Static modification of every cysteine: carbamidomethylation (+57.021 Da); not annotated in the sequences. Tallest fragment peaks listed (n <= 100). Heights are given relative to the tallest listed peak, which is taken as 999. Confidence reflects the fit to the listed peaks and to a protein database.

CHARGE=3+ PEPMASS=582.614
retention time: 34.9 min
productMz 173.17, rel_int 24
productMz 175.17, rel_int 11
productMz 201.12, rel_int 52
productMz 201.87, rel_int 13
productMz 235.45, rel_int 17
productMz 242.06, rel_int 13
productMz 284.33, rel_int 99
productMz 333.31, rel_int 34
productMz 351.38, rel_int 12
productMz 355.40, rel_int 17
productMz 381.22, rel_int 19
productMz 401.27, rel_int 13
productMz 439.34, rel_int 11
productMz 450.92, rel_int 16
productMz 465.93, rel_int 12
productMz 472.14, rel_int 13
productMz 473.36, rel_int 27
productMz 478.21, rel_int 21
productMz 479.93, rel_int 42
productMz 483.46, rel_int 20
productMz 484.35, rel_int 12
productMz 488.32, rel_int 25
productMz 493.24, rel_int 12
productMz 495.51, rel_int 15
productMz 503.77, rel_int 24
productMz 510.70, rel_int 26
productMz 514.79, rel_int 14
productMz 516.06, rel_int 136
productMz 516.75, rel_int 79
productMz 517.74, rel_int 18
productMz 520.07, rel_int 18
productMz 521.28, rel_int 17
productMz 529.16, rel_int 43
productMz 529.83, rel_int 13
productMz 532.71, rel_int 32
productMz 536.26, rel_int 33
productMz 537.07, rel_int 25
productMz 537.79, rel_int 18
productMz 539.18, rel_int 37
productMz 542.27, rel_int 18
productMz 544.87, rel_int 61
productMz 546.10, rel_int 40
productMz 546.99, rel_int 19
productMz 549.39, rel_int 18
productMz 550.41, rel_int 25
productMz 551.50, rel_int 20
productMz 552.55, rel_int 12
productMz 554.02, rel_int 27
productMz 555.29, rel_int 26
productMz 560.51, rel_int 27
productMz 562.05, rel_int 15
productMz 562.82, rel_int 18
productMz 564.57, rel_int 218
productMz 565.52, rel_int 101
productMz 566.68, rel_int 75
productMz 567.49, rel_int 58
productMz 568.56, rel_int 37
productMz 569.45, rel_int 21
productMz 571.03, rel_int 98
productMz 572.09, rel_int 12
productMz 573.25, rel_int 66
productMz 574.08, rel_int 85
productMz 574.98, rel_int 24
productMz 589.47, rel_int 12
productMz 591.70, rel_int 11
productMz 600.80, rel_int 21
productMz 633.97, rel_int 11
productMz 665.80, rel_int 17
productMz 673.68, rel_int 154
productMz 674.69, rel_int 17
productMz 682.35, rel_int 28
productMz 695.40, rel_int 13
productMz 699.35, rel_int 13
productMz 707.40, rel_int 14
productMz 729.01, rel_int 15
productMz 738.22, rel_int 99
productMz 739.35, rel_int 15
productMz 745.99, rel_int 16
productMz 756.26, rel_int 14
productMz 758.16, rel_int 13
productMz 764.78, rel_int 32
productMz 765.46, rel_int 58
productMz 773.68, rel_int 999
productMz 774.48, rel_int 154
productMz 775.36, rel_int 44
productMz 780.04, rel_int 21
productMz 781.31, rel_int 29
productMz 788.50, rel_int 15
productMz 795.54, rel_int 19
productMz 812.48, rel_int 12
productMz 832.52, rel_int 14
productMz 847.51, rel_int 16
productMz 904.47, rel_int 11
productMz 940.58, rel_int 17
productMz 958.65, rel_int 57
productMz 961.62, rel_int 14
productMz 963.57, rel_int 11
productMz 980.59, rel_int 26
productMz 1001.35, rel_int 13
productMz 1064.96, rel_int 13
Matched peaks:
773.68 y13(2+)
673.68 y11(2+)
516.06 y13(3+)
284.33 y5(2+)
738.22 y12(2+)
958.65 y8
201.12 b2
479.93 y8(2+)
333.31 y3
682.35 y6
550.41 y5-NH3
173.17 a2
Proposed sequence: TVAECNIYLDPHSAR
Certainty: confident
Modified residues: only the fixed ones
Explained intensity: 41%
Backbone bonds with an ion: 7 of 14
Observed mass: 1744.820 Da
Specificity: one end was not made by the enzyme
Order not fixed by the main ion series: T1-V2, C5-I7, Y8-L9, P11-H12, S13-R15

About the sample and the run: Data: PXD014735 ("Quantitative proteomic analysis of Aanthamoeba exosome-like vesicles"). Sample organism: Acanthamoeba castellanii. EVs isolated from cell-free PYG culture medium by centrifugation and exosome isolation reagent; 10 µg protein reduced, alkylated, trypsin digested in solution, desalted; nanoLC-LTQ-Orbitrap, CID, label-free. The protein sample was treated with trypsin for digestion. Which instrument and fragmentation? LTQ Orbitrap and CID. The fragment scans are low resolution (about ±0.5 m/z).